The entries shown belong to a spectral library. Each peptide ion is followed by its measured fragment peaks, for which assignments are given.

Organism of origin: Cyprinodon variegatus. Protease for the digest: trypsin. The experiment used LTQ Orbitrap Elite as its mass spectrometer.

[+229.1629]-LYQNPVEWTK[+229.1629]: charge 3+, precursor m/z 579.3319
101.070 35 Imm-Q
110.071 31
136.076 59 Imm-Y
159.092 124 Imm-W
169.133 158 internal-PV-28
173.149 17
181.060 19
197.128 37 internal-PV
226.082 63
230.170 339 tag ion
239.665 28
248.181 23
249.123 20
251.248 282
253.242 217
255.248 388
255.261 206
257.255 134
257.268 127
261.269 62
270.123 17
314.687 35
315.259 113 a1
317.691 30
323.692 22 y3-17(2+)
326.171 31 internal-PVE
330.270 23
343.254 339 b1
376.276 238 y1
402.254 21
429.088 67
459.312 144 y2-18
477.324 254 y2
487.309 21
506.318 432 b2
516.334 26
523.344 176
528.335 17
606.382 108 a3
634.376 798 b3
645.391 139 y3-18
651.402 49
663.403 181 y3
703.398 100
720.425 215 a4
731.391 33 b4-17
747.415 19
748.419 999 b4
756.423 30
774.433 170 y4-18
792.443 200 y4
845.477 20 b5
846.012 19
875.285 21
1073.583 37 b7
1274.718 23
1388.869 18
1423.681 19
1478.490 18
1485.267 20
1495.913 18
1600.048 19
1697.904 31
1734.989 34
Confidence: confident

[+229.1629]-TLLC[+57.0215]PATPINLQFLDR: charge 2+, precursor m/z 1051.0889
133.043 86 Imm-C(cam)
169.098 102 internal-PA
173.150 101
175.119 536 y1
183.149 109 internal-PI-28
186.153 121
211.145 77 internal-PI
230.170 569 tag ion
251.248 529
252.134 73 internal-PAT-18
253.242 410
255.249 651
255.261 316
257.255 248
257.268 214
261.269 144
270.146 109 internal-PAT
287.192 88
296.317 70
303.062 86
303.223 340 a1
313.208 93
325.187 255 internal-PIN
329.128 92 internal-C[+57.0215]PA
331.218 999 b1
356.193 85 internal-NLQ
386.203 82 y3-17
400.278 88
416.307 253 a2
438.271 212 internal-PINL
444.303 777 b2
529.393 199 a3
550.301 114 y4
557.385 446 b3
566.330 69 internal-PINLQ
673.693 87
689.424 267 a4
717.416 484 b4
740.142 97
878.998 80
885.509 112 b6
888.454 72 y7-17
919.844 69
986.555 184 b7
1002.452 77
1115.616 463 y9
1146.742 81
1170.680 118
1263.659 87
1269.598 114
1297.301 82
1347.666 91
1384.746 262 y12
1385.762 294
1439.435 87
1451.196 86
1544.788 180 y13
1545.779 196 y13 iso1
1626.697 95
1660.276 94
1771.931 132
1810.914 103
1944.028 166
1945.999 178
Confidence: confident

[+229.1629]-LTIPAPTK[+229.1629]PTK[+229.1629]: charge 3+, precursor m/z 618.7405
110.070 74
136.076 42
141.102 34
159.092 37
169.097 32
173.149 69
175.119 69
186.153 81
188.139 33
188.159 47
215.140 40
230.170 823 tag ion
248.181 95
251.248 999
253.242 753
255.261 534
257.255 273
257.268 319
261.268 264
289.186 54
311.238 49
313.243 49
315.259 139 a1
340.161 45
343.254 205 b1
373.280 44
376.276 124 y1
377.239 54
400.276 61
415.249 121
416.306 50 a2
426.291 36 b2-18
444.302 401 b2
477.321 39 y2
487.305 38
524.308 73
528.335 56
529.391 99 a3
539.373 33 b3-18
556.363 77 y3-18
557.386 272 b3
574.376 448 y3
696.456 39
707.427 124
714.385 34
724.456 78 internal-PAPTK[+229.1629]
725.479 103 b5
776.512 48
974.619 153
1008.521 36
1045.643 45
1079.644 42
1080.557 71
1082.570 59
1083.559 47
1119.765 49
1129.739 381 y6
1141.687 32
1142.707 168
1200.768 101 y7
1234.742 135
1297.807 381
1699.076 120
1854.199 192 p
Confidence: confident

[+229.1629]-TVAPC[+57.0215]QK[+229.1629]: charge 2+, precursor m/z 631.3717
141.102 11
173.150 39
175.157 13
186.153 30
188.160 26
230.096 14
230.170 347 tag ion
251.248 402
253.242 407
255.249 613
255.261 287
257.255 250
257.268 142
258.091 33
261.269 136
287.192 25
303.223 59 a1
311.238 11
313.209 11
330.270 10
331.218 190 b1
332.192 12
351.312 17
376.276 91 y1
384.281 12
386.149 19 internal-PC[+57.0215]Q
386.261 13
402.291 59 a2
404.160 10
412.276 18 b2-18
429.088 46
429.303 14
430.286 190 b2
444.291 44
444.468 16
444.546 13
445.633 42
445.807 999
473.328 32 a3
501.324 169 b3
504.335 45 y2
604.294 18
606.303 42
664.365 61 y3
677.337 20
700.513 10
730.409 12 a5
758.404 12 b5
761.417 312 y4
832.455 112 y5
886.570 16
904.473 14
931.518 38 y6
1032.567 20
1103.709 11
1104.603 33
1104.710 41
1106.623 92
1106.718 35
1107.609 51
1261.731 116 p
1261.844 89
Confidence: confident